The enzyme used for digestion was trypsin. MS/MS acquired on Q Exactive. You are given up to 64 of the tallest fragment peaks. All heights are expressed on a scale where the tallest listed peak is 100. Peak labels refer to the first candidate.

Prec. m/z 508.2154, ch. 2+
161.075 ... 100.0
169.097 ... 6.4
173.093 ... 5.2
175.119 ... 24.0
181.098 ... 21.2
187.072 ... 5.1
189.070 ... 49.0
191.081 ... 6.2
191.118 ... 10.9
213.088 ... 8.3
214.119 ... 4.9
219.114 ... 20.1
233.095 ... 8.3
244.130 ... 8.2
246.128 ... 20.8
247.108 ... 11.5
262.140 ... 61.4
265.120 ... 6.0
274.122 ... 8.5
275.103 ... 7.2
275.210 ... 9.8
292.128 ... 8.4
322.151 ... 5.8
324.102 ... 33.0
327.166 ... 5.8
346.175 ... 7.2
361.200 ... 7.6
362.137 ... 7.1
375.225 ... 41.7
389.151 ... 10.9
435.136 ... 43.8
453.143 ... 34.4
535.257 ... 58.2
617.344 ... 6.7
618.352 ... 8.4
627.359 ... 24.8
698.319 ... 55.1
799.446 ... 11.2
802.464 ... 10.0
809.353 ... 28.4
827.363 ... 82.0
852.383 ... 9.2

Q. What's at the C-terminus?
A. Lysine [K].

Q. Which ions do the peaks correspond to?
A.
262.140	y2
375.225	y3
535.257	y4
698.319	y5
827.363	y6
189.070	b2
244.130	y2-H2O
809.353	y6-H2O
161.075	a2
246.128	C(+57.02)I-CO internal
274.122	C(+57.02)I internal
324.102	YC(+57.02) internal
389.151	C(+57.02)ID internal
435.136	EYC(+57.02)-H2O internal
453.143	EYC(+57.02) internal

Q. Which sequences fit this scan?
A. GMEYC(+57.02)IDK
Estimated confidence: near certain

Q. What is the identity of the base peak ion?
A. The signal at m/z 161.075 corresponds to a2, namely the first 2 residues (GM), charge 1+, minus CO.